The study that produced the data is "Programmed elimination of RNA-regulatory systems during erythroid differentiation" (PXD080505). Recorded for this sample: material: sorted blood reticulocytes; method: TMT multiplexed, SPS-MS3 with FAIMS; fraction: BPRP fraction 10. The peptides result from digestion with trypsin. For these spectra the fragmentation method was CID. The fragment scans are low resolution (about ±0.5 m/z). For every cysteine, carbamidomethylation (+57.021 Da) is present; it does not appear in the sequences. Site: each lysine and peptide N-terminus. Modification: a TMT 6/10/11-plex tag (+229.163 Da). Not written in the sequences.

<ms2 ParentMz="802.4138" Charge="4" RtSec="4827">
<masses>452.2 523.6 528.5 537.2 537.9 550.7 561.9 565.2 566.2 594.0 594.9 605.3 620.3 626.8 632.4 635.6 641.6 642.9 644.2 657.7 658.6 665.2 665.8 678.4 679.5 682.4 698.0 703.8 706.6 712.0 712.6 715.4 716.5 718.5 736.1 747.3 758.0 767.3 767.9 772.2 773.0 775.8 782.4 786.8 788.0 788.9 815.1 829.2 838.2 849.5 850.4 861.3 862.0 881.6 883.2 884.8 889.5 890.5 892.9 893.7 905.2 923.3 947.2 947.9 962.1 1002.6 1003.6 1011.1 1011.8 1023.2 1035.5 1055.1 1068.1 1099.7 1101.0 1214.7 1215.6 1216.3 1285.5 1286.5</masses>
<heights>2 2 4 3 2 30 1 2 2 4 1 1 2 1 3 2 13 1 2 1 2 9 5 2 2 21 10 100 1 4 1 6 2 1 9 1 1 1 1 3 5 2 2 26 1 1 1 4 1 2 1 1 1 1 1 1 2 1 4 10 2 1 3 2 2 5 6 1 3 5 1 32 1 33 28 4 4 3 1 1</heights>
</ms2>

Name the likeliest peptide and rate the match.
* DLM(ox)LMSHLQDNIQHADPPVQILYNR [high]

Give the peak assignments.
565.2: y4
1002.6: y8
1099.7: y9
550.7: y9^2
1214.7: y10
712.0: y12^2
889.5: y15^2
947.2: y16^2
786.8: y20^3
849.5: b5
594.0: b8^2
715.4: b10^2
829.2: b12^2
641.6: b14^3
665.2: b15^3
703.8: b16^3
736.1: b17^3
850.4: b5 M+1

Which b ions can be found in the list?
b5, b8, b10, b12, b14, b15, b16 and b17.

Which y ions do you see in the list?
y4, y8, y9, y10, y12, y15, y16 and y20.

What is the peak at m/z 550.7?
m/z 550.7 is identified as y9^2, representing the last 9 residues (PPVQILYNR), charge 2+.